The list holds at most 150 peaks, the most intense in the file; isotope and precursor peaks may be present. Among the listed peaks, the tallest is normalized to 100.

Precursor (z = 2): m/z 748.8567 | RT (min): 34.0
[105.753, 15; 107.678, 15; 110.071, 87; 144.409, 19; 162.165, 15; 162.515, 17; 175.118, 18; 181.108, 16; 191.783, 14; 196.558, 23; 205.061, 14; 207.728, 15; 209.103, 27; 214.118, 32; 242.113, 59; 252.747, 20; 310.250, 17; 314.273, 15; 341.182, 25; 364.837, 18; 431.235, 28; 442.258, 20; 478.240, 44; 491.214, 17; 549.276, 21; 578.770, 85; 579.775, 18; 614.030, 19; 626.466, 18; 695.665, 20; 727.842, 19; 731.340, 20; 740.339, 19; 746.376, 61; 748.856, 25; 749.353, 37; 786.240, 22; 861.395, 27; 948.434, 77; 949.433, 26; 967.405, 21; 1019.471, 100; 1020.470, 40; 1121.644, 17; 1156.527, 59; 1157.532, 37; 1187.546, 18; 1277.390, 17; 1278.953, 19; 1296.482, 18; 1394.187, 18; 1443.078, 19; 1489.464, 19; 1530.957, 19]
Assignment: (fo)-NVVHASDSVEGAQR
Probability: 0.85
Modified residues: formylation on the N-terminus
Formula: C60H97N21O24
Calculated mass: 1495.7015 Da
Mass error: -1.8 ppm
Bond coverage: 8 of 13
Protein: Nucleoside diphosphate kinase (NME4, A0A671W9T0)
Location: 155-168
Species: Sparus aurata
Order not fixed by the main ion series: N1-V2, S8-E10, G11-Q13
Assigned peaks:
mz,ion
175.118,y1
431.235,y4
746.376,y7
861.395,y8
948.434,y9
1019.471,y10
1156.527,y11
578.770,y11++
242.113,b2
341.182,b3
478.240,b4
549.276,b5
214.118,a2
740.339,precursor-NH3++
748.856,precursor++
181.108,int. HA-CO
209.103,int. HA
110.071,imm(H)
749.353,precursor++ 13C
949.433,y9 13C
1020.470,y10 13C
1157.532,y11 13C

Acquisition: The sample was sourced from Sparus aurata. The sample: material: liver; trial: overcrowding; time: 54 days. The proteins had been digested by trypsin. The data come from Q Exactive.